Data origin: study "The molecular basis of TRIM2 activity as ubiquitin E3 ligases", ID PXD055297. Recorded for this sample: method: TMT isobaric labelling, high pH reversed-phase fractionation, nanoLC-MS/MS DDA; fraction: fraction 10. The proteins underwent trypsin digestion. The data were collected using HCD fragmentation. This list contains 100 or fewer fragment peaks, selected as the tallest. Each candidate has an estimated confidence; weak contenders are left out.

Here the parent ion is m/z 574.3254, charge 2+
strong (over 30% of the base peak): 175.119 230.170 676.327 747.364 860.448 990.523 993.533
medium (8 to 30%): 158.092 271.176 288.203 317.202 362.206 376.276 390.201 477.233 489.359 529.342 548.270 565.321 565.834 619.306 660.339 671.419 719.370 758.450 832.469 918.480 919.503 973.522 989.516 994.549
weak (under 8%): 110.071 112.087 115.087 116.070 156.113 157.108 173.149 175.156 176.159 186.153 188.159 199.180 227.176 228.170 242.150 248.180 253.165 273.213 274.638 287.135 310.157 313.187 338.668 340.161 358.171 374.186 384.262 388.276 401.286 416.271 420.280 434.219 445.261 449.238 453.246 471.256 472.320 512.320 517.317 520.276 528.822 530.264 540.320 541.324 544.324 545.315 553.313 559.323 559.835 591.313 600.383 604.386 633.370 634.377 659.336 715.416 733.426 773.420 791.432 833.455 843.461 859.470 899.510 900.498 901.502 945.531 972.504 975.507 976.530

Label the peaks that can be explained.
112.087 [Imm-R-NH3], 157.108 [y1-H2O], 158.092 [y1-NH3], 175.119 [y1], 199.180 [internal-IL-CO], 227.176 [internal-IL], 230.170 [intact tag], 242.150 [internal-GAI], 271.176 [y2-NH3], 287.135 [internal-SAAG], 288.203 [y2], 313.187 [internal-AGAI], 362.206 [a1], 384.262 [y3-NH3], 390.201 [b1], 401.286 [y3], 449.238 [a2], 472.320 [y4], 477.233 [b2], 512.320 [y5-NH3], 520.276 [a3], 529.342 [y5], 530.264 [b3-H2O], 548.270 [b3], 565.321 [p-H2O++], 591.313 [a4], 600.383 [y6], 619.306 [b4], 671.419 [y7], 676.327 [b5], 719.370 [a6], 747.364 [b6], 758.450 [y8], 860.448 [b7]

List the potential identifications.
1. [TMT6plex]-C[Carbamidomethyl]SAAGAILR - very high, 99%